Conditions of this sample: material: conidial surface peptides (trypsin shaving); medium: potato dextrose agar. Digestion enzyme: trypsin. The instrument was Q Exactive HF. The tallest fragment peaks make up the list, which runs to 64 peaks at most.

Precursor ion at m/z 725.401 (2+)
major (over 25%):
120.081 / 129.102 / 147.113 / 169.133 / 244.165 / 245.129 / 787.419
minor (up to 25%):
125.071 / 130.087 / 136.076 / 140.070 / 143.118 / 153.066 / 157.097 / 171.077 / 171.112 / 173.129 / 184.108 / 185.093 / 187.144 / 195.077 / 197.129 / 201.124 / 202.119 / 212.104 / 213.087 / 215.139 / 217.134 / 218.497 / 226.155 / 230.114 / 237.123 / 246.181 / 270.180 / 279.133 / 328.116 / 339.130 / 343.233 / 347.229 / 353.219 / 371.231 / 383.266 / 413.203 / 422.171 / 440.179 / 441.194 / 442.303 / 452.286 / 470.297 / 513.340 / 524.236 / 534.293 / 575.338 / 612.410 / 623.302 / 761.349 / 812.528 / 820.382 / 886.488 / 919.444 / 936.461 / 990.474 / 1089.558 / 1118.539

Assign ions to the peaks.
147.113 is y1 +K, 244.165 is y2 +P, 343.233 is y3 +V, 442.303 is y4 +V, 513.340 is y5 +A, 612.410 is y6 +V, 812.528 is y8 +SL, 230.114 is b2 +QT, 129.102 is y1-18, 130.087 is y1-17, 226.155 is y2-18, 212.104 is b2-18, 213.087 is b2-17, 820.382 is b8-18, 919.444 is b9-18, 1089.558 is b11-18, 202.119 is a2, 270.180 is internal VAV, 371.231 is internal SLVA, 383.266 is internal LVAV, 136.076 is imm(Y)

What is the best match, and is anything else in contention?
1. QTGSTYSLVAVVPK (99%)

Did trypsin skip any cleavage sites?
Missed sites: 0.

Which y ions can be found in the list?
y1, y2, y3, y4, y5, y6 and y8.

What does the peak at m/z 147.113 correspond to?
m/z 147.113 = y1; the last residue (K), charge 1+.